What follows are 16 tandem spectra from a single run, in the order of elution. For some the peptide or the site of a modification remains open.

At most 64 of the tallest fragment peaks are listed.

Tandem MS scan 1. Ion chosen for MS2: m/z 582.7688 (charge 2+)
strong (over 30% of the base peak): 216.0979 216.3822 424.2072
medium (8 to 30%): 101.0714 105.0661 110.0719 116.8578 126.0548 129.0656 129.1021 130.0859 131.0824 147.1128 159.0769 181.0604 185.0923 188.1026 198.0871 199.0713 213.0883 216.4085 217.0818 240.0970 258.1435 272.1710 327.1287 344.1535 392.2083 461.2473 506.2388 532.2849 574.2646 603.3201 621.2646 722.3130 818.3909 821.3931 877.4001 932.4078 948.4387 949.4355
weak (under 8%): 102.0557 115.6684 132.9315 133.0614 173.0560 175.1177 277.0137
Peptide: SQQVTDAC[Carbamidomethyl]QK (confidence 0.99)
Modifications: carbamidomethylation on C8
Monoisotopic mass: 1163.5241 Da
Matched intensity: 33%
Residues whose order the peaks leave open: S1-Q2, A7-Q9
Matched peaks:
101.07: Imm-Q
129.10: y(1)-H2O
130.09: y(1)-NH3
147.11: y(1)
188.10: a(2)
198.09: b(2)-H2O
199.07: b(2)-NH3
216.10: b(2)
258.14: y(2)-NH3
327.13: b(3)-NH3
344.15: b(3)
506.24: y(4)
621.26: y(5)
722.31: y(6)
932.41: y(8)-NH3
949.44: y(8)

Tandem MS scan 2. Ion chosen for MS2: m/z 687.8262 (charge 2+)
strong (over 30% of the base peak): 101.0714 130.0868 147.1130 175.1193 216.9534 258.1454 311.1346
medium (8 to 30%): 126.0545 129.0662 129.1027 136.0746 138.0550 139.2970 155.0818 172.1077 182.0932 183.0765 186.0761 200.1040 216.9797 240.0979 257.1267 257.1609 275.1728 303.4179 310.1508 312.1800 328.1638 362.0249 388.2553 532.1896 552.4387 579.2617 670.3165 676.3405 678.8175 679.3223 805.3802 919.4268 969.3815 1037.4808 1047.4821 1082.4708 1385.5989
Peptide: QAQQNEC[Carbamidomethyl]QIQK (confidence 0.99)
Modifications: carbamidomethylation on C7
Monoisotopic mass: 1373.6358 Da
Matched intensity: 60%
Residues whose order the peaks leave open: Q1-A2, C7-Q8
Matched peaks:
101.07: a(1)
129.10: y(1)-H2O
130.09: y(1)-NH3
147.11: y(1)
172.11: a(2)
182.09: b(2)-H2O
183.08: b(2)-NH3
200.10: b(2)
257.13: internal-QQ
257.16: y(2)-H2O
258.15: y(2)-NH3
275.17: y(2)
310.15: b(3)-H2O
311.13: b(3)-NH3
328.16: b(3)
388.26: y(3)
579.26: y(9)-H2O++
676.34: y(5)
678.82: parent-H2O++
679.32: parent-NH3++
805.38: y(6)
919.43: y(7)
969.38: b(8)-H2O
1047.48: y(8)
1082.47: b(9)-H2O

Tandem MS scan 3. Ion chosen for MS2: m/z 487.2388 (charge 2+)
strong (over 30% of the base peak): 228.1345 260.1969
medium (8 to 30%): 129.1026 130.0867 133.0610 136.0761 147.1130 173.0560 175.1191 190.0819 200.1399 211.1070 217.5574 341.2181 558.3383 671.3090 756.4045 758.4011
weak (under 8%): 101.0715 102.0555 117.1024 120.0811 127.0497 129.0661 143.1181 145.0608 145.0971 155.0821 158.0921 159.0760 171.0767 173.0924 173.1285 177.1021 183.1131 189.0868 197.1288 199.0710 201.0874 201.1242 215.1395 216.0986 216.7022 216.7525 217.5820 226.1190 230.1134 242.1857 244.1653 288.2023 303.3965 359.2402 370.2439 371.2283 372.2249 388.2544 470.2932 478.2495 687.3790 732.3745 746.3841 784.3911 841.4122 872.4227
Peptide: TNDRPSIGN (confidence 0.75) / something unlisted (confidence 0.25)
Matched peaks:
133.06: y(1)
173.06: y(2)-NH3
190.08: y(2)
199.07: b(2)-NH3
216.10: b(2)
671.31: b(6)
784.39: b(7)
841.41: b(8)
872.42: y(8)

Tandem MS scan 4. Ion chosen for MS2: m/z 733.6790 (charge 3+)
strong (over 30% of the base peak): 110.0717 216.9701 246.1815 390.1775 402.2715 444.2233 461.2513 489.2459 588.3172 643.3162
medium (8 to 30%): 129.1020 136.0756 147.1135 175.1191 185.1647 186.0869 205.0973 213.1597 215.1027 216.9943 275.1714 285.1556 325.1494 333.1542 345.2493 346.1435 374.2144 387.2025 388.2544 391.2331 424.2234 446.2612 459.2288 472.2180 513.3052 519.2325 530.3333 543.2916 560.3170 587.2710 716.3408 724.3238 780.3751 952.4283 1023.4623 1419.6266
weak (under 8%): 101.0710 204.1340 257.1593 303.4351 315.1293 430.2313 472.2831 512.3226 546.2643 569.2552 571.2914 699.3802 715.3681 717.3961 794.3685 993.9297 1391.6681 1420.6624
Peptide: LVNNDDRDSYNLHPGDAQR (confidence 0.90)
Modifications: none
Monoisotopic mass: 2198.0101 Da
Matched intensity: 32%
Residues whose order the peaks leave open: L1-V2, N3-L12, A17-Q18
Matched peaks:
101.07: Imm-Q
110.07: Imm-H
136.08: Imm-Y
175.12: y(1)
185.16: a(2)
213.16: b(2)
315.13: internal-DAQ
374.21: y(3)
424.22: b(4)-NH3
472.22: y(4)-NH3
489.25: y(4)
546.26: y(5)
643.32: y(6)
780.38: y(7)
993.93: y(17)++

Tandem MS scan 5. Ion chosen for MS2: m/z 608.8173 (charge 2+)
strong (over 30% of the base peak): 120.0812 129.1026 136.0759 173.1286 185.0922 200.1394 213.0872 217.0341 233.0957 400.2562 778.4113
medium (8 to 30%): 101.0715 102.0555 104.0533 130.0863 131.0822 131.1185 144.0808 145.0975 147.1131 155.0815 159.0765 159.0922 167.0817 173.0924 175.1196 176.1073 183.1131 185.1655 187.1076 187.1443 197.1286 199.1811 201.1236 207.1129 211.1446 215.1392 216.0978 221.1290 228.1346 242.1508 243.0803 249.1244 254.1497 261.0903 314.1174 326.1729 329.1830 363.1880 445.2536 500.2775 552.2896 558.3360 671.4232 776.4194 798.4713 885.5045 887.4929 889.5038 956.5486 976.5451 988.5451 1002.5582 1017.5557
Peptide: EMASN[Deamidated]GLIPGVK (confidence 0.85) / something unlisted (confidence 0.15)
Modifications: deamidation on N5
Monoisotopic mass: 1215.6169 Da
Matched intensity: 27%
Residues whose order the peaks leave open: E1-M2, N5-I8, P9-V11
Matched peaks:
102.06: a(1)
104.05: Imm-M
129.10: y(1)-H2O
130.09: y(1)-NH3
147.11: y(1)
233.10: a(2)
243.08: b(2)-H2O
254.15: internal-PGV
261.09: b(2)
314.12: b(3)-H2O
400.26: y(4)
798.47: y(8)
885.50: y(9)
956.55: y(10)

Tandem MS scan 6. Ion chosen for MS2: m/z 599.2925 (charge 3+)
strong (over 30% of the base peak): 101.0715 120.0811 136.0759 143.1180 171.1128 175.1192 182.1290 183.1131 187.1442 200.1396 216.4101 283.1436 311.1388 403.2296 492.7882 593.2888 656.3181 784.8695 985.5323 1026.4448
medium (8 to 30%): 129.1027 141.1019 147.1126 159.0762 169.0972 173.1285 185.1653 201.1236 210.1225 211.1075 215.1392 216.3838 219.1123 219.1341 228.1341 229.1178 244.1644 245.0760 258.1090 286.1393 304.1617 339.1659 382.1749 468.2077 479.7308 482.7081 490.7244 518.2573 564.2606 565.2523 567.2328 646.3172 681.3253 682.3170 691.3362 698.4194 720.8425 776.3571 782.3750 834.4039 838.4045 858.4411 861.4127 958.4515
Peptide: QVQELAFPGSAQDVER plus a sodium ion in place of a proton (+21.982 Da), site not determined (confidence 0.90)
Matched peaks:
101.07: a(1)
120.08: Imm-F
175.12: y(1)
200.14: a(2)
210.12: b(2)-H2O
211.11: b(2)-NH3
228.13: b(2)
304.16: y(2)
339.17: b(3)-NH3
403.23: y(3)
479.73: y(9)++
518.26: y(4)
593.29: parent-H2O+++
646.32: y(5)
691.34: b(6)
720.84: y(13)++
776.36: y(14)-NH3++
784.87: y(14)++
834.40: y(15)++
838.40: b(7)
861.41: y(8)
958.45: y(9)

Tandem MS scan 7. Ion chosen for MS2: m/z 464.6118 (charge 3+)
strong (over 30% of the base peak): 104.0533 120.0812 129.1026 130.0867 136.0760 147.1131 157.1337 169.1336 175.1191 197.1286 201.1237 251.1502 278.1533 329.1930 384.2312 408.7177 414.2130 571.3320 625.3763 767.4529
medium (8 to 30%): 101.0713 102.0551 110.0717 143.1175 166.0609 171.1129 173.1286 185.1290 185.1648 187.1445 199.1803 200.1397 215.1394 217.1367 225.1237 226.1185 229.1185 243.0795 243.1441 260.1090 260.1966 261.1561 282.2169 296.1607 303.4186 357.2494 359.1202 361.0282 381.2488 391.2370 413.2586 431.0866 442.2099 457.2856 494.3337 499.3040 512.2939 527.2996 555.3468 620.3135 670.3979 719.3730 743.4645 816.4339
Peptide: MIT[Dehydrated]LAIPVNKPGR (confidence 0.80) / something unlisted (confidence 0.20)
Matched peaks:
104.05: Imm-M
175.12: y(1)
217.14: a(2)
329.19: y(3)
381.25: internal-IT[Dehydrated]LA
384.23: y(7)++
457.29: y(4)
512.29: b(5)
571.33: y(5)
625.38: b(6)
670.40: y(6)
767.45: y(7)

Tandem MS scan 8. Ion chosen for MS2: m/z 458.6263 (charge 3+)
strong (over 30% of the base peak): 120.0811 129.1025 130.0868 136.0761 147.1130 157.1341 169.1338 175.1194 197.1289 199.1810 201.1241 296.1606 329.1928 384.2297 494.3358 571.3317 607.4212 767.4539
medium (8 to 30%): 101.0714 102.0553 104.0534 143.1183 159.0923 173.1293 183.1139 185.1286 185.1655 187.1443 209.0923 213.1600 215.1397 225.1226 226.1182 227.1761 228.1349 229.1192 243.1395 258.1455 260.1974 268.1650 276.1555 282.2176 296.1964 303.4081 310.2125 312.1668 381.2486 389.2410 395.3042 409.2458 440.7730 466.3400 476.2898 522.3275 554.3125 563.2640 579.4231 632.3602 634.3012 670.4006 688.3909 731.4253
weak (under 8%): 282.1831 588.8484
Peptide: LIT[Dehydrated]LAIPVNKPGR (confidence 0.85) / something unlisted (confidence 0.15)
Modifications: dehydration on T3
Monoisotopic mass: 1372.8555 Da
Matched intensity: 41%
Residues whose order the peaks leave open: N9-K10, P11-G12
Matched peaks:
175.12: y(1)
199.18: a(2)
227.18: b(2)
268.17: internal-T[Dehydrated]LA
282.18: internal-AIP
282.22: a(3)
310.21: b(3)
312.17: y(3)-NH3
329.19: y(3)
381.25: internal-IT[Dehydrated]LA
384.23: y(7)++
440.77: y(8)++
466.34: a(5)
476.29: y(9)++
494.34: b(5)
571.33: y(5)
579.42: a(6)
607.42: b(6)
670.40: y(6)
767.45: y(7)

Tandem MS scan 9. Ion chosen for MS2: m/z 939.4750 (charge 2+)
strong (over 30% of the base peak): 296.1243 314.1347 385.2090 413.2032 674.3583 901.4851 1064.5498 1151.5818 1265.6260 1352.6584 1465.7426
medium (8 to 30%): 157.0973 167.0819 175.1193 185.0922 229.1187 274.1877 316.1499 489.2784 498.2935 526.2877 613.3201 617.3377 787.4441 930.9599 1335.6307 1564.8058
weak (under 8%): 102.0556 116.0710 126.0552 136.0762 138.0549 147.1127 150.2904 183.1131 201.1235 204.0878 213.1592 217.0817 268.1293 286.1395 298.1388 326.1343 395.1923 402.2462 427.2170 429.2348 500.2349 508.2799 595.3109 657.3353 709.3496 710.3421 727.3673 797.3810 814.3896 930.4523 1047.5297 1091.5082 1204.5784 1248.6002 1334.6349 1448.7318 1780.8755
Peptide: PSEVLSNSYNLGQSQVR (confidence 0.99)
Modifications: none
Monoisotopic mass: 1876.9279 Da
Matched intensity: 95%
Residues whose order the peaks leave open: none
Matched peaks:
102.06: Imm-E
136.08: Imm-Y
157.10: a(2)
167.08: b(2)-H2O
175.12: y(1)
183.11: internal-LS-H2O
185.09: b(2)
201.12: internal-LS
213.16: internal-VL
217.08: internal-SE
229.12: internal-EV
274.19: y(2)
286.14: a(3)
296.12: b(3)-H2O
298.14: internal-SEV-H2O
314.13: b(3)
316.15: internal-SEV
385.21: a(4)
395.19: b(4)-H2O
402.25: y(3)
413.20: b(4)
429.23: internal-SEVL
489.28: y(4)
498.29: a(5)
508.28: b(5)-H2O
526.29: b(5)
595.31: b(6)-H2O
613.32: b(6)
617.34: y(5)
657.34: y(6)-NH3
674.36: y(6)
709.35: b(7)-H2O
710.34: b(7)-NH3
727.37: b(7)
787.44: y(7)
814.39: b(8)
901.49: y(8)
930.96: parent-NH3++
1047.53: y(9)-NH3
1064.55: y(9)
1091.51: b(10)
1151.58: y(10)
1204.58: b(11)
1248.60: y(11)-NH3
1265.63: y(11)
1334.63: y(12)-H2O
1335.63: y(12)-NH3
1352.66: y(12)
1465.74: y(13)
1564.81: y(14)
1780.88: y(16)

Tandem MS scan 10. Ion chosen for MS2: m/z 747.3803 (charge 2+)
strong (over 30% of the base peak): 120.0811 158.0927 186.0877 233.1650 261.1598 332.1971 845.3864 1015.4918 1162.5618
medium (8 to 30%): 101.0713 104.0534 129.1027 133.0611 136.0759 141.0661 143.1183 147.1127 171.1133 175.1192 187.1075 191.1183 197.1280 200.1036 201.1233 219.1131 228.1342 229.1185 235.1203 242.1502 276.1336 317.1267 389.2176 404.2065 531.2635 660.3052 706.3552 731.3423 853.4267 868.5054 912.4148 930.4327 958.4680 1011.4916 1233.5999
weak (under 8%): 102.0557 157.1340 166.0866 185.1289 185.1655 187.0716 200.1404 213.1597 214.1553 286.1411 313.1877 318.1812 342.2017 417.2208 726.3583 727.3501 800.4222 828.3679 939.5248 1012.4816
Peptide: FLAFGINAENNQR (confidence 0.99)
Modifications: none
Monoisotopic mass: 1492.7423 Da
Matched intensity: 70%
Residues whose order the peaks leave open: F1-L2, N11-Q12
Matched peaks:
101.07: Imm-Q
102.06: Imm-E
120.08: Imm-F
143.12: internal-GI-CO
157.13: internal-LA-CO
158.09: y(1)-NH3
171.11: internal-GI
175.12: y(1)
185.13: internal-LA
186.09: internal-NA
191.12: internal-AF-CO
200.14: internal-IN-CO
219.11: internal-AF
228.13: internal-IN
233.17: a(2)
261.16: b(2)
276.13: internal-AFG
318.18: internal-FGI
332.20: b(3)
389.22: internal-LAFG
417.22: y(3)
531.26: y(4)
660.31: y(5)
731.34: y(6)
828.37: y(7)-NH3
845.39: y(7)
958.47: y(8)
1015.49: y(9)
1162.56: y(10)
1233.60: y(11)

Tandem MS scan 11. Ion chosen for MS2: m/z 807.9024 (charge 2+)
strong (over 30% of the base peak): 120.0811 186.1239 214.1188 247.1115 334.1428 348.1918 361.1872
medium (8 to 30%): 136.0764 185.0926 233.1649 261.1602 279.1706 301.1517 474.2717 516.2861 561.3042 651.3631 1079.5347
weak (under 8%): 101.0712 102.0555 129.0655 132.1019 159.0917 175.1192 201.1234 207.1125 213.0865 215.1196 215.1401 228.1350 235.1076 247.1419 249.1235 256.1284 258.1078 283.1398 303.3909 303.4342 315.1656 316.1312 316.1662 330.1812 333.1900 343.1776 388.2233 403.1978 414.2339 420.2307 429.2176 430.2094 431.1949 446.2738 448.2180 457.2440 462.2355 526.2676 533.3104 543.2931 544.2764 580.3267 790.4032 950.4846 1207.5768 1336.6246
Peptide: RFYLAGNQEQEFL (confidence 0.85) / something unlisted (confidence 0.15)
Modifications: none
Monoisotopic mass: 1613.7838 Da
Matched intensity: 21%
Residues whose order the peaks leave open: R1-L4, G6-Q8
Matched peaks:
101.07: Imm-Q
102.06: Imm-E
120.08: Imm-F
132.10: y(1)
136.08: Imm-Y
261.16: y(2)-H2O
279.17: y(2)
403.20: b(7)-NH3++
580.33: b(4)
651.36: b(5)
950.48: b(8)
1079.53: b(9)
1207.58: b(10)
1336.62: b(11)

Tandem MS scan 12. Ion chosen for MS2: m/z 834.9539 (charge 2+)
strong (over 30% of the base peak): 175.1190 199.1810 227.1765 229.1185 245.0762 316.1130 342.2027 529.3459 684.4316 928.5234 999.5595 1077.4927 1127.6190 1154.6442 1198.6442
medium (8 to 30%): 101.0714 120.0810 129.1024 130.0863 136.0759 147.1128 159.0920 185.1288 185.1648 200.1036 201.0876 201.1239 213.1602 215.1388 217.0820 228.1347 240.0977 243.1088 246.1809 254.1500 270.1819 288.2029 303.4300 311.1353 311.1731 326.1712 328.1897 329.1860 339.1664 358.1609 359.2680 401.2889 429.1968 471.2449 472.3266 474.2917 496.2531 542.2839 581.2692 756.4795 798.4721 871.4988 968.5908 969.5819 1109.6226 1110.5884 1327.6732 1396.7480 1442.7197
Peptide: GTIGGGAGEGLNPLDIVK picked at isotope +1 (confidence 0.99)
Modifications: none
Monoisotopic mass: 1666.8890 Da
Matched intensity: 20%
Residues whose order the peaks leave open: G1-I3, G5-A7, G8-E9, G10-L11, P13-L14
Matched peaks:
129.10: y(1)-H2O
130.09: y(1)-NH3
147.11: y(1)
246.18: y(2)
254.15: b(3)-H2O
311.17: b(4)-H2O
329.19: b(4)
359.27: y(3)
474.29: y(4)
496.25: b(7)-H2O
684.43: y(6)
798.47: y(7)
968.59: y(9)
1154.64: y(11)
1396.75: y(15)

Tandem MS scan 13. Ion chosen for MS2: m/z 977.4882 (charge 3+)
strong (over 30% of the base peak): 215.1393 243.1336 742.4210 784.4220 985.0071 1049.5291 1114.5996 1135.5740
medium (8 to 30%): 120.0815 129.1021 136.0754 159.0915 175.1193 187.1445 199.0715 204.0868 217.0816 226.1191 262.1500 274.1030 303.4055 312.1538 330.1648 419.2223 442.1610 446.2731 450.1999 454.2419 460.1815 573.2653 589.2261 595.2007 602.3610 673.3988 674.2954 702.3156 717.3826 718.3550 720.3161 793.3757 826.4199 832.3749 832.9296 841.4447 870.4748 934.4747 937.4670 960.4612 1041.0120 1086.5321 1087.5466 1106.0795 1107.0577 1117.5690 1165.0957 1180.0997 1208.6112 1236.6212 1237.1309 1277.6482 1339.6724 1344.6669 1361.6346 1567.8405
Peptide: IESEGGLIETWNPNNKPFQCAGVALSR (confidence 0.90)
Modifications: none
Monoisotopic mass: 2929.4392 Da
Matched intensity: 29%
Residues whose order the peaks leave open: I1-E2, G5-C20, G22-V23, A24-L25
Matched peaks:
120.08: Imm-F
159.09: Imm-W
175.12: y(1)
215.14: a(2)
243.13: b(2)
262.15: y(2)
274.10: internal-SEG
312.15: b(3)-H2O
330.16: b(3)
446.27: y(4)
454.24: internal-PNNK
602.36: y(6)
673.40: y(7)
1236.62: y(23)++
1237.13: y(23)++ iso1
1344.67: y(25)++

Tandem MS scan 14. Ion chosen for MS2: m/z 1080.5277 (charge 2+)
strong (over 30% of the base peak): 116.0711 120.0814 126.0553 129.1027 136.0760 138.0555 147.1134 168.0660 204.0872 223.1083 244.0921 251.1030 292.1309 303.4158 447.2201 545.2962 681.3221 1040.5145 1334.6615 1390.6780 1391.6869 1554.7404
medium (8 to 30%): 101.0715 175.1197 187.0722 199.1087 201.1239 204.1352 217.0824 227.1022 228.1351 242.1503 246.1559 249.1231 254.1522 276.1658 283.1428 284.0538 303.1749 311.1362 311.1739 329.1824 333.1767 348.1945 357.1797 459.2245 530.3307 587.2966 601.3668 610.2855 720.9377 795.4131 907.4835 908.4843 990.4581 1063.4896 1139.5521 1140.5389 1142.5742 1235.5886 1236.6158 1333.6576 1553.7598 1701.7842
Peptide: GEGLTFYGPEEALIAYNEGK picked at isotope +2 (confidence 0.99)
Modifications: none
Monoisotopic mass: 2157.0266 Da
Matched intensity: 41%
Residues whose order the peaks leave open: G1-E2, T5-F6, E10-A12
Matched peaks:
120.08: Imm-F
129.10: y(1)-H2O
136.08: Imm-Y
147.11: y(1)
187.07: b(2)
204.14: y(2)
244.09: b(3)
329.18: a(4)
333.18: y(3)
348.19: internal-IAY
357.18: b(4)
447.22: y(4)
610.29: y(5)
681.32: y(6)
907.48: y(8)
908.48: y(8) iso1
1236.62: y(11)
1333.66: y(12)
1334.66: y(12) iso1
1390.68: y(13)
1391.69: y(13) iso1
1553.76: y(14)

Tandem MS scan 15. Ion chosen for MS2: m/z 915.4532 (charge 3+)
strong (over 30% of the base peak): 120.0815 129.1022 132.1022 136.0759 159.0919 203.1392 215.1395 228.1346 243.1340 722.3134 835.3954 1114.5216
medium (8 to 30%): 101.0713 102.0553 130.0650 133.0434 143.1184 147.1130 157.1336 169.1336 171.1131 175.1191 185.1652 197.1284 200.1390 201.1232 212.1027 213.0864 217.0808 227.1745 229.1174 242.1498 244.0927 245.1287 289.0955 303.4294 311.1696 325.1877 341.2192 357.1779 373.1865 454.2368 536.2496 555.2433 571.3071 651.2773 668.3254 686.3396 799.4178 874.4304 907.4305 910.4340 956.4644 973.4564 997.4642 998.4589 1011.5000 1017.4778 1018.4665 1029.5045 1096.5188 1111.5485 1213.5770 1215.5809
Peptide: IESEGGLIETWNPNNKPFQC[Carbamidomethyl]AGVAL (confidence 0.90)
Modifications: carbamidomethylation on C20
Monoisotopic mass: 2743.3276 Da
Matched intensity: 48%
Residues whose order the peaks leave open: I1-E2, S3-L7, E9-T10, N12-V23
Matched peaks:
101.07: Imm-Q
102.06: Imm-E
120.08: Imm-F
132.10: y(1)
133.04: Imm-C(cam)
159.09: Imm-W
203.14: y(2)
215.14: a(2)
228.13: internal-GGL
243.13: b(2)
244.09: internal-EGG
289.10: internal-C[Carbamidomethyl]AG
341.22: y(4)-H2O
357.18: internal-EGGL
373.19: internal-PFQ
454.24: internal-PNNK
555.24: b(6)-H2O
668.33: b(7)-H2O
686.34: b(7)
799.42: b(8)
910.43: b(9)-H2O
973.46: y(17)++
1011.50: b(10)-H2O
1029.50: b(10)
1213.58: b(22)-NH3++
1215.58: b(11)

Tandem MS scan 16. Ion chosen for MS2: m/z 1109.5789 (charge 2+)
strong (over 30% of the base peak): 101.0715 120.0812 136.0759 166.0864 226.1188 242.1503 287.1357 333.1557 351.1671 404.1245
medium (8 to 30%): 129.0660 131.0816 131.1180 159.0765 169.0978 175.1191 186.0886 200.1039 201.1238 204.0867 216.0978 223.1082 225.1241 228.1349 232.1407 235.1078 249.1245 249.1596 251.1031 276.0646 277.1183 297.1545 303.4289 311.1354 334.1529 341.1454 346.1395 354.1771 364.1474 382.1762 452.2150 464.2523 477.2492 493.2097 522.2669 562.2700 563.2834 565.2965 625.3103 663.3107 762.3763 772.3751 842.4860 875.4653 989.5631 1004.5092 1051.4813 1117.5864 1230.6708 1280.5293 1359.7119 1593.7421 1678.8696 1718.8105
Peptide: PQAGSVTTATSLDFPALSWLR (confidence 0.75) / something unlisted (confidence 0.25)
Matched peaks:
101.07: Imm-Q
120.08: Imm-F
175.12: y(1)
226.12: b(2)
297.15: b(3)
354.18: b(4)
522.27: b(6)-H2O
842.49: y(7)
989.56: y(8)
1678.87: y(15)

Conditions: Protease used: trypsin. Fragmentation by HCD.